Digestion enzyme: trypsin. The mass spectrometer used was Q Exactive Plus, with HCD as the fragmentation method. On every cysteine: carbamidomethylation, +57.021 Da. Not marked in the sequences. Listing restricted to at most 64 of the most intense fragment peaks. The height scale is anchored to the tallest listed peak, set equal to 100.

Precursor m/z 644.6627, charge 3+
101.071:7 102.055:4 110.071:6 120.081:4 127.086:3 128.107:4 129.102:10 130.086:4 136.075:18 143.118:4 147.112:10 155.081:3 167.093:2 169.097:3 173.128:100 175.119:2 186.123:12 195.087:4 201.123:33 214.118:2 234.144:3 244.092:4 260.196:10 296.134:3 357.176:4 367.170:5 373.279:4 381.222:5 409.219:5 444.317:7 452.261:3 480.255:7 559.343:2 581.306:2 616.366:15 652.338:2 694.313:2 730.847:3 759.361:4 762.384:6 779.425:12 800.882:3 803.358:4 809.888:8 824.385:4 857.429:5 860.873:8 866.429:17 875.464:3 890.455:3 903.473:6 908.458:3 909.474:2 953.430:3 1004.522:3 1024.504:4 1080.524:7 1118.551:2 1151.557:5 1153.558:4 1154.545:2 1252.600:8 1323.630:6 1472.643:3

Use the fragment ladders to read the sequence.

The neutral mass is 1930.966 Da for the 3+ precursor at m/z 644.6627.

y series | from C-terminus | start H2O + H+ (19.018):
y1 147.112: +128.094 = K
y2 260.196: +113.084 = L/I
y3 373.279: +113.083 = L/I
y4 444.317: +71.038 = A
y5 559.343: +115.026 = D
y6 616.366: +57.023 = G
y7 779.425: +163.059 = Y
y8 908.458: +129.033 = E
y10 1080.524: +172.066 = maybe A + T, or D + G; order not shown
y11 1151.557: +71.033 = A
y12 1252.600: +101.043 = T
y13 1323.630: +71.030 = A
Step from the last y ion to MH+: 608.34 = a gap, left open

With a proton (1.007) as the starting point, the b ladder from the N-terminus reads:
b2 201.123: +200.116 = maybe L/I + S, or T + V; order not shown
b 909.474: +708.351 = a gap, left open
b 1024.504: +115.030 = D
b 1153.558: +129.054 = E

From b 201.123, y 1323.630 and the neutral mass: 408.23 = a gap, left open
From b 909.474, y 1080.524 and the neutral mass: 57.02 = G

From these steps alone: {200.116}{408.23}ATAGDEYGDALLK. I and L are not distinguished.

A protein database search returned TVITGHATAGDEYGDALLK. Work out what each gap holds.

200.116 = TV (calculated 200.116)
408.23 = ITGH (calculated 408.212)
The whole peptide comes to 1930.964 Da, against 1930.966 measured.

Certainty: 0.99
Annotation:
mz,ion
102.06,E immonium
110.07,H immonium
129.10,y1-18
130.09,y1-17
136.08,Y immonium
147.11,y1
167.09,internal-GH-28
173.13,a2
195.09,internal-GH
201.12,b2
244.09,internal-AGD
260.20,y2
296.13,internal-TGH
357.18,internal-GDAL
367.17,internal-TGHA
373.28,y3
409.22,internal-ITGH
444.32,y4
559.34,y5
616.37,y6
730.85,y14^2
759.36,y15^2
779.43,y7
800.88,y16-18^2
809.89,y16^2
857.43,y17-18^2
866.43,y17^2
890.46,y8-18
908.46,y8
909.47,b10
1024.50,b11
1080.52,y10
1151.56,y11
1153.56,b12
1252.60,y12
1323.63,y13